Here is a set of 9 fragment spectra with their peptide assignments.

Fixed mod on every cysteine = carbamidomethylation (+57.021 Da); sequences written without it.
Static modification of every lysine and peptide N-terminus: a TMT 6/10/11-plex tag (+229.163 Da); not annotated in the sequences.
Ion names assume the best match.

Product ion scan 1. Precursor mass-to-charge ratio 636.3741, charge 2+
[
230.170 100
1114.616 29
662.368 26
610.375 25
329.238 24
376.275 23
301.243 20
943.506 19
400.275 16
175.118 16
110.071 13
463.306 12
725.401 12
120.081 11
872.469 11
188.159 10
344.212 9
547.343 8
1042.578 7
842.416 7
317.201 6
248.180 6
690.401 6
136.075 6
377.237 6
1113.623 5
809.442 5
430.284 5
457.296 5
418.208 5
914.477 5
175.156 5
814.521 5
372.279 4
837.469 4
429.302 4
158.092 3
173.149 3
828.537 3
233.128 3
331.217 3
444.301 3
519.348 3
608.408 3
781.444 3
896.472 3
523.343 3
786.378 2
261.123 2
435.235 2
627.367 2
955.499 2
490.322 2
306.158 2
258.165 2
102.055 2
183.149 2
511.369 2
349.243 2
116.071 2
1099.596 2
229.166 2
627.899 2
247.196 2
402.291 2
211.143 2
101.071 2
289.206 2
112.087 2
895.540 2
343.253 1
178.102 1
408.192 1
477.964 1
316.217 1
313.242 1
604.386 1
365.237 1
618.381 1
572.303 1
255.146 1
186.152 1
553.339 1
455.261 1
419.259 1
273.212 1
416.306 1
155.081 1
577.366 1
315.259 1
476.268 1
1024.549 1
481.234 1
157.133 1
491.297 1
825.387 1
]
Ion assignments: 376.275 y1 +K; 463.306 y2 +S; 610.375 y3 +F; 725.401 y4 +D; 872.469 y5 +F; 943.506 y6 +A; 329.238 b1 +V; 400.275 b2 +A; 547.343 b3 +F; 662.368 b4 +D; 809.442 b5 +F; 896.472 b6 +S; 301.243 a1; 372.279 a2; 519.348 a3; 781.444 a5; 627.367 p-H2O 2+; 120.081 imm F; 230.170 intact tag
Ranked matches:
* VAFDFSK | 99%

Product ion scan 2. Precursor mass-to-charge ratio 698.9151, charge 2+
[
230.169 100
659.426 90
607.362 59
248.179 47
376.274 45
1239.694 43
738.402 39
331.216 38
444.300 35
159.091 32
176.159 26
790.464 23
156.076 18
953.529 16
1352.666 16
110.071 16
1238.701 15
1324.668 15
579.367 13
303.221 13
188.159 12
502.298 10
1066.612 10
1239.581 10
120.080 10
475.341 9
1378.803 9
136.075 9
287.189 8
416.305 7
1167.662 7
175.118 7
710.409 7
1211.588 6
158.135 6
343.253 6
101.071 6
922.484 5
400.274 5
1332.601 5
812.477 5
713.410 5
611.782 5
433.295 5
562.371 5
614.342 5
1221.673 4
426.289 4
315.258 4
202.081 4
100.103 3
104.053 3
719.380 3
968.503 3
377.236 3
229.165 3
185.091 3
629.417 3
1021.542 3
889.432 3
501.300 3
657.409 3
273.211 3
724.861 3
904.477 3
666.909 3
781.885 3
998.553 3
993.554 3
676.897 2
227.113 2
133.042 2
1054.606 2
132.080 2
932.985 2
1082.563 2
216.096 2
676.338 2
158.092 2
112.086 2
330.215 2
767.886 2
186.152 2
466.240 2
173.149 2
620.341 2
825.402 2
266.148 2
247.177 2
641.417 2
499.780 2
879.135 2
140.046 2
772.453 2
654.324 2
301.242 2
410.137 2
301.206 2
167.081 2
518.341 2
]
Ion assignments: 376.274 y1 +K; 475.341 y2 +V; 562.371 y3 +S; 659.426 y4 +P; 330.215 y4 2+; 790.464 y5 +M; 953.529 y6 +Y; 1066.612 y7 +L; 331.216 b1 +T; 444.300 b2 +L; 607.362 b3 +Y; 738.402 b4 +M; 922.484 b6 +PS; 641.417 y4-H2O; 772.453 y5-H2O; 426.289 b2-H2O; 904.477 b6-H2O; 303.221 a1; 416.305 a2; 579.367 a3; 710.409 a4; 167.081 int(PS-H2O); 185.091 int(PS); 104.053 imm M; 136.075 imm Y; 230.169 intact tag
Ranked matches:
* TLYMPSVK | 99%

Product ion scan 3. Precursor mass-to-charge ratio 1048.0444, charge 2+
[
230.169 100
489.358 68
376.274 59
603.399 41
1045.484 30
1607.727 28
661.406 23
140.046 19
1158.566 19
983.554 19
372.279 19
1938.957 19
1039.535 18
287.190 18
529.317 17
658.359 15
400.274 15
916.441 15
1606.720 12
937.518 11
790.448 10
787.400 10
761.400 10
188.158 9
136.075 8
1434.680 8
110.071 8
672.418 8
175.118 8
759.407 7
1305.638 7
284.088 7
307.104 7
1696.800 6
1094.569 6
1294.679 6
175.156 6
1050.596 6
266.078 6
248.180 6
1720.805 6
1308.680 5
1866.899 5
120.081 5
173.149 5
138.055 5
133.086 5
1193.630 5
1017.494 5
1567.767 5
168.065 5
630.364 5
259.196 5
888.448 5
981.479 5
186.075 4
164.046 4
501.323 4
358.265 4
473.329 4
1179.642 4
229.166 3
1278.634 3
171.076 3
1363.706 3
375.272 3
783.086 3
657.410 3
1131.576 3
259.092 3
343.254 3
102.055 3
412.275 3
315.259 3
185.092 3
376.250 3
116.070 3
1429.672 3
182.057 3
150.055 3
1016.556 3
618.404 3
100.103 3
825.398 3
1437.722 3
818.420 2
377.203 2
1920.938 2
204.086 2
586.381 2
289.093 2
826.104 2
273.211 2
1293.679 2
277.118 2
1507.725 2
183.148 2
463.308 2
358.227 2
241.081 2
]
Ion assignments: 376.274 y1 +K; 489.358 y2 +I; 661.406 y4 +GD; 790.448 y5 +E; 937.518 y6 +F; 1050.596 y7 +L; 1179.642 y8 +E; 1308.680 y9 +E; 1437.722 y10 +E; 287.190 b1 +G; 400.274 b2 +I; 529.317 b3 +E; 658.359 b4 +E; 787.400 b5 +E; 916.441 b6 +E; 1045.484 b7 +E; 1158.566 b8 +L; 1305.638 b9 +F; 1434.680 b10 +E; 1606.720 b12 +GD; 358.265 y1-H2O; 259.196 a1; 372.279 a2; 501.323 a3; 630.364 a4; 759.407 a5; 888.448 a6; 1017.494 a7; 1039.535 p-NH3 2+; 241.081 int(EE-H2O); 259.092 int(EE); 277.118 int(FE); 102.055 imm E; 120.081 imm F; 230.169 intact tag
Ranked matches:
* GIEEEEELFEGDIK | 99%

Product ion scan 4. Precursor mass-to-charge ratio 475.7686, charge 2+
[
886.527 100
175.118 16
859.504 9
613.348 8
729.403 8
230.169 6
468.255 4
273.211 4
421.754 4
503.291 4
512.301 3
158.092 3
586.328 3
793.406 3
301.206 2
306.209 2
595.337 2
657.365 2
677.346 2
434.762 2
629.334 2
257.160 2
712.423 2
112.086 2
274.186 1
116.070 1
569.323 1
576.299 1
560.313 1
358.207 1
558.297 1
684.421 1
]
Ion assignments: 175.118 y1 +R; 274.186 y2 +V; 503.291 y5 +GAT; 301.206 b1 +A; 576.299 b4 +M(ox)GA; 677.346 b5 +T; 158.092 y1-NH3; 257.160 y2-NH3; 358.207 y3-NH3; 586.328 y6-CH4SO; 512.301 b4-CH4SO; 613.348 b5-CH4SO; 273.211 a1; 112.086 imm R-NH3; 230.169 intact tag
Ranked matches:
* AM(ox)GATVR | 99%

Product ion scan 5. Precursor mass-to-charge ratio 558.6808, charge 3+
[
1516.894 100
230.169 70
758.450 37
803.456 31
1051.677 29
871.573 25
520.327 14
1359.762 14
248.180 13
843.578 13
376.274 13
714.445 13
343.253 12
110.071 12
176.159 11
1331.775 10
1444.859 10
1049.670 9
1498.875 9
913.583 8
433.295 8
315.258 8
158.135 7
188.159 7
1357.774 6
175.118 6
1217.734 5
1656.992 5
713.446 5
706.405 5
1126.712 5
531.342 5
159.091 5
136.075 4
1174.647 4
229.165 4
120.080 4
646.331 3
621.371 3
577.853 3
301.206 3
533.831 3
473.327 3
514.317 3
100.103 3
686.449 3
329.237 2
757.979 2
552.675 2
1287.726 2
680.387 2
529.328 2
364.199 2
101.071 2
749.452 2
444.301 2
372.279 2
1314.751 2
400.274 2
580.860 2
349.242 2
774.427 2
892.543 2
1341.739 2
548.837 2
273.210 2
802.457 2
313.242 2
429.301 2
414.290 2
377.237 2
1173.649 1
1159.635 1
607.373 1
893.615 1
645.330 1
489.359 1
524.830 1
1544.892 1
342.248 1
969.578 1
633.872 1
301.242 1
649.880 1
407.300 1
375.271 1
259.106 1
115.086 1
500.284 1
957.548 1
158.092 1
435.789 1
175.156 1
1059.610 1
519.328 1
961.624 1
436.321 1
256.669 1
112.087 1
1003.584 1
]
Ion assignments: 376.274 y1 +K; 433.295 y2 +G; 520.327 y3 +S; 706.405 y4 +W; 803.456 y5 +P; 580.860 y6 2+ +K; 1217.734 y7 +G; 1331.775 y8 +N; 343.253 b1 +L; 514.317 b3 +NG; 871.573 b4 +K; 577.853 b6 2+ +PW; 621.371 b7 2+ +S; 649.880 b8 2+ +G; 1314.751 y8-NH3; 315.258 a1; 429.301 a2; 843.578 a4; 552.675 p-H2O 3+; 529.328 int(NGK); 159.091 imm W; 230.169 intact tag
Ranked matches:
* LNGKPWSGK | 99%

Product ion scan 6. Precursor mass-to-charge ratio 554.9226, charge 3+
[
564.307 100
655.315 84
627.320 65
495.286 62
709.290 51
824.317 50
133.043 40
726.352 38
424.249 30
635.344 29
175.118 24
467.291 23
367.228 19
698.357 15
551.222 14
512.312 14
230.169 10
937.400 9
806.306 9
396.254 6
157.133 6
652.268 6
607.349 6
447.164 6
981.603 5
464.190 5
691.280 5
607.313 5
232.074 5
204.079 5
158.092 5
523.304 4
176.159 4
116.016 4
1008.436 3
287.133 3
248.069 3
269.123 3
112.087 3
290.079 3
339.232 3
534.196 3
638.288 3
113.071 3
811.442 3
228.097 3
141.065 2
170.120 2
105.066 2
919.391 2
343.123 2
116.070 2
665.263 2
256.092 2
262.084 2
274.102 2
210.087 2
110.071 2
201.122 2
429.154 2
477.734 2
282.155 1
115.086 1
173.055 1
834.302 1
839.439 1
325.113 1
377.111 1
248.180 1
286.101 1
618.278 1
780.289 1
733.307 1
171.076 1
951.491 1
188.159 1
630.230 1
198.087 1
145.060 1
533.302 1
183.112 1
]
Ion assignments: 175.118 y1 +R; 464.190 y3 +CE; 551.222 y4 +S; 652.268 y5 +T; 709.290 y6 +G; 824.317 y7 +D; 937.400 y8 +I; 1008.436 y9 +A; 367.228 b1 +H; 424.249 b2 +G; 495.286 b3 +A; 655.315 b4 +C; 726.352 b5 +A; 839.439 b6 +I; 477.734 b7 2+ +D; 158.092 y1-NH3; 287.133 y2-NH3; 447.164 y3-NH3; 534.196 y4-NH3; 691.280 y6-H2O; 806.306 y7-H2O; 919.391 y8-H2O; 339.232 a1; 396.254 a2; 467.291 a3; 627.320 a4; 698.357 a5; 811.442 a6; 145.060 int(DG-CO); 173.055 int(DG); 204.079 int(AC-CO); 232.074 int(AC); 248.069 int(SC); 256.092 int(DGT-H2O); 262.084 int(CE-CO); 274.102 int(DGT); 290.079 int(CE); 377.111 int(SCE); 110.071 imm H; 112.087 imm R-NH3; 133.043 imm C(cam); 230.169 intact tag
Ranked matches:
* HGACAIDGTSCER | 99%

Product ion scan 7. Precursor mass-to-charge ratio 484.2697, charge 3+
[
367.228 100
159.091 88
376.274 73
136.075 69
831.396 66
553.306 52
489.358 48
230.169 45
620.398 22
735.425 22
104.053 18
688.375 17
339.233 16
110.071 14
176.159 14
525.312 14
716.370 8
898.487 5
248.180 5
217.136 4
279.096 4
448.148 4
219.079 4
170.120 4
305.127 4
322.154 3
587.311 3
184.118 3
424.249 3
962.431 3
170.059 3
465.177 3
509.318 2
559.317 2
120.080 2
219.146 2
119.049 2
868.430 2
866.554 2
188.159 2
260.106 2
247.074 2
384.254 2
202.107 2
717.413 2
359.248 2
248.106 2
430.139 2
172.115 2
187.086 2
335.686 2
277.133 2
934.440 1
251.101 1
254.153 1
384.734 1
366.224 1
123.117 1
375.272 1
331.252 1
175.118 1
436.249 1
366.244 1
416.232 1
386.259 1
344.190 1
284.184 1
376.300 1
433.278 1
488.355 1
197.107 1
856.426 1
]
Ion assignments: 376.274 y1 +K; 489.358 y2 +L; 620.398 y3 +M; 735.425 y4 +D; 898.487 y5 +Y; 367.228 b1 +H; 184.118 b1 2+; 553.306 b2 +W; 716.370 b3 +Y; 831.396 b4 +D; 962.431 b5 +M; 359.248 y1-NH3; 717.413 y4-H2O; 339.233 a1; 525.312 a2; 688.375 a3; 934.440 a5; 219.079 int(DM-CO); 247.074 int(DM); 251.101 int(YD-CO); 279.096 int(YD); 465.177 int(WYD); 104.053 imm M; 110.071 imm H; 136.075 imm Y; 159.091 imm W; 230.169 intact tag
Ranked matches:
* HWYDMLK | 99%

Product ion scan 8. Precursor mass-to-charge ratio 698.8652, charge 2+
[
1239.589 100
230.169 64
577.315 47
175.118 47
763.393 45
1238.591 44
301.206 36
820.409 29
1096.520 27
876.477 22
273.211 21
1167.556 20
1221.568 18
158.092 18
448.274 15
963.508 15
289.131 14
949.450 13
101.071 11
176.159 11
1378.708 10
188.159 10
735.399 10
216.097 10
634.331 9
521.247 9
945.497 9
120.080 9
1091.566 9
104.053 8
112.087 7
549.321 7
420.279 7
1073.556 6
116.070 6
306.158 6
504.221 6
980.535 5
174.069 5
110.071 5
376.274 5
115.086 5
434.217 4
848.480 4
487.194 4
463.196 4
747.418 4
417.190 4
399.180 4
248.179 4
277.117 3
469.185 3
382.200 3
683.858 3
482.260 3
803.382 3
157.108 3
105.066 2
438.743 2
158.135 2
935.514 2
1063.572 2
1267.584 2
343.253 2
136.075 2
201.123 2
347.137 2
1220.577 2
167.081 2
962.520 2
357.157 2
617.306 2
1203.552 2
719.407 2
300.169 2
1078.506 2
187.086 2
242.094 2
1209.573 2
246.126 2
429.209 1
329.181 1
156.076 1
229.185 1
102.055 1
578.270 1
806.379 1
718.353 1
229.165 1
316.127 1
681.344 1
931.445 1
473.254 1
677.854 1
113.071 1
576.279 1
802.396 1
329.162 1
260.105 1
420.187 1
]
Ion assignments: 175.118 y1 +R; 306.158 y2 +M; 434.217 y3 +Q; 521.247 y4 +S; 634.331 y5 +L; 820.409 y6 +W; 949.450 y7 +E; 1096.520 y8 +F; 301.206 b1 +A; 448.274 b2 +F; 577.315 b3 +E; 763.393 b4 +W; 876.477 b5 +L; 963.508 b6 +S; 1091.566 b7 +Q; 157.108 y1-H2O; 158.092 y1-NH3; 289.131 y2-NH3; 417.190 y3-NH3; 504.221 y4-NH3; 617.306 y5-NH3; 802.396 y6-H2O; 803.382 y6-NH3; 931.445 y7-H2O; 1078.506 y8-H2O; 945.497 b6-H2O; 1073.556 b7-H2O; 273.211 a1; 420.279 a2; 549.321 a3; 735.399 a4; 848.480 a5; 935.514 a6; 1063.572 a7; 201.123 int(LS); 216.097 int(SQ); 260.105 int(QM); 277.117 int(FE); 300.169 int(WL); 316.127 int(EW); 329.181 int(LSQ); 347.137 int(SQM); 429.209 int(EWL); 463.196 int(FEW); 576.279 int(FEWL); 101.071 imm Q; 102.055 imm E; 104.053 imm M; 112.087 imm R-NH3; 120.080 imm F; 230.169 intact tag
Ranked matches:
* AFEWLSQMR | 99%

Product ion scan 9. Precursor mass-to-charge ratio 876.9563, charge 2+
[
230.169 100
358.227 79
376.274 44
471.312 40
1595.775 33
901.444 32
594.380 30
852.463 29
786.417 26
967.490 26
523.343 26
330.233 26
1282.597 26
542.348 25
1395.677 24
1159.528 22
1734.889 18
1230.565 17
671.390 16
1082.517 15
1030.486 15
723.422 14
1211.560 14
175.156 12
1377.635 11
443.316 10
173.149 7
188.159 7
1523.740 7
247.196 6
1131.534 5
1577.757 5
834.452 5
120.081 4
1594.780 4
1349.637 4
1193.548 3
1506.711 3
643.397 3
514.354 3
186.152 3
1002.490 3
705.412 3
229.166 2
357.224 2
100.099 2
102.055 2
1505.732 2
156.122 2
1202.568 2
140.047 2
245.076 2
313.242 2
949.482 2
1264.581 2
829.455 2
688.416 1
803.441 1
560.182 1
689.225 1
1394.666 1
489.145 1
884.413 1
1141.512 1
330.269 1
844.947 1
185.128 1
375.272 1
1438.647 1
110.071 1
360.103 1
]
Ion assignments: 376.274 y1 +K; 523.343 y2 +F; 594.380 y3 +A; 723.422 y4 +E; 852.463 y5 +E; 967.490 y6 +D; 1082.517 y7 +D; 1211.560 y8 +E; 1282.597 y9 +A; 1395.677 y10 +L; 358.227 b1 +Q; 471.312 b2 +L; 542.348 b3 +A; 671.390 b4 +E; 786.417 b5 +D; 901.444 b6 +D; 1030.486 b7 +E; 1159.528 b8 +E; 1230.565 b9 +A; 1377.635 b10 +F; 705.412 y4-H2O; 834.452 y5-H2O; 949.482 y6-H2O; 1193.548 y8-H2O; 1264.581 y9-H2O; 884.413 b6-NH3; 1141.512 b8-H2O; 330.233 a1; 443.316 a2; 514.354 a3; 643.397 a4; 1002.490 a7; 1131.534 a8; 1202.568 a9; 1349.637 a10; 185.128 int(LA); 245.076 int(ED); 360.103 int(EDD); 489.145 int(EDDE); 102.055 imm E; 120.081 imm F; 230.169 intact tag
Ranked matches:
* QLAEDDEEAFK | 99%

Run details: The sample was taken from Nematostella vectensis. Peptides were produced with trypsin as the protease. What were the spectra measured on? Q Exactive.